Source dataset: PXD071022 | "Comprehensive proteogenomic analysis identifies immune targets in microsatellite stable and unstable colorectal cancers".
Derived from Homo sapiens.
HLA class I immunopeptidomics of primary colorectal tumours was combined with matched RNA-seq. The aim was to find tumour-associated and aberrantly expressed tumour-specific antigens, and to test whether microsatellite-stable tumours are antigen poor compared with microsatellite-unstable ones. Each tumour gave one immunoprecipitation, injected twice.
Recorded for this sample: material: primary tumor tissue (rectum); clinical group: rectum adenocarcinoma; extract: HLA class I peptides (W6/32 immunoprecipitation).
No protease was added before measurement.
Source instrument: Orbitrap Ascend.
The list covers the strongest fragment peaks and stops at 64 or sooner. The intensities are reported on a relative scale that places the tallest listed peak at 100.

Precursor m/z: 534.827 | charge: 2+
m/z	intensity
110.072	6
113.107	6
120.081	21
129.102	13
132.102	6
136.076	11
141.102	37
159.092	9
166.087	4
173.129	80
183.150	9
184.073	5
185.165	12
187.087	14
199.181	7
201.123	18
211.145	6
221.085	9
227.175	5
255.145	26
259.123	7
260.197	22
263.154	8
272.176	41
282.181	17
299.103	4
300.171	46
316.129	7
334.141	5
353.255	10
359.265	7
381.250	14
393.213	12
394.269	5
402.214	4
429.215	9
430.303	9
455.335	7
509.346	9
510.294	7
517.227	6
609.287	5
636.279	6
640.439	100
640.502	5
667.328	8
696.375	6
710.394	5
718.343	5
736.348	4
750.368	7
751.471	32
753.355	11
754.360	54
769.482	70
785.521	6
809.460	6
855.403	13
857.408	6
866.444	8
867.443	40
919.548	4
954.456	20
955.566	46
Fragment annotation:
ion	m/z
y1	132.102
y2	260.197
y3	359.265
y4	430.303
y6	640.439
y7	769.482
y8	955.566
b2	300.171
b3	429.215
b6	710.394
b7	809.460
y7-H2O	751.471
b8-H2O	919.548
a2	272.176
internal PL-CO	183.150
internal PL	211.145
internal PLA	282.181
internal WE	316.129
internal PLAV	381.250
internal PLAVK	509.346
imm(W)	159.092
Peptide: IWEPLAVKL
Estimated confidence: high, 99%
Theoretical neutral mass: 1067.6379 Da
Backbone bonds with an ion: 7 of 8